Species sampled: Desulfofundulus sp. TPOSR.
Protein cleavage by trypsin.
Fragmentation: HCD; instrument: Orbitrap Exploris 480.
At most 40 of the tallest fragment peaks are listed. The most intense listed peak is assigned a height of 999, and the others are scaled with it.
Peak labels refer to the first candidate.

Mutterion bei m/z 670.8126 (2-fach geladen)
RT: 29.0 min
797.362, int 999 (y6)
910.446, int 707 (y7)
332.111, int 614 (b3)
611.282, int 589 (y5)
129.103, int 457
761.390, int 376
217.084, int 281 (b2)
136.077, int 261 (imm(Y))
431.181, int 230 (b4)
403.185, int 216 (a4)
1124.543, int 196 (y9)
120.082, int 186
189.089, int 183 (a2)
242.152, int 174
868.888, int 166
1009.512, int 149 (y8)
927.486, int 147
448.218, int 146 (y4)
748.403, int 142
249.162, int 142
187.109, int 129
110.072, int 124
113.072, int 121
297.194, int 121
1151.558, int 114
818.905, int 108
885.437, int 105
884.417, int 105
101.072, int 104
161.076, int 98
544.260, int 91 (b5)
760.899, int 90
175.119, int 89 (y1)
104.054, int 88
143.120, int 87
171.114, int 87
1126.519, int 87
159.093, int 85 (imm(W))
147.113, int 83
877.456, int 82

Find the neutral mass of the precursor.
It is 1339.611 Da, since (m/z − 1.00728) × 2 gives that value.

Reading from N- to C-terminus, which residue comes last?
Arginine, R.

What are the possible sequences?
1. SEDVLWYSEGR 99%

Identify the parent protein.
ATP-binding protein (SAMN02745219_01082, A0A1M6E0A6, Desulfofundulus thermosubterraneus), residues 640 to 650.

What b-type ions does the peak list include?
b2, b3, b4 and b5.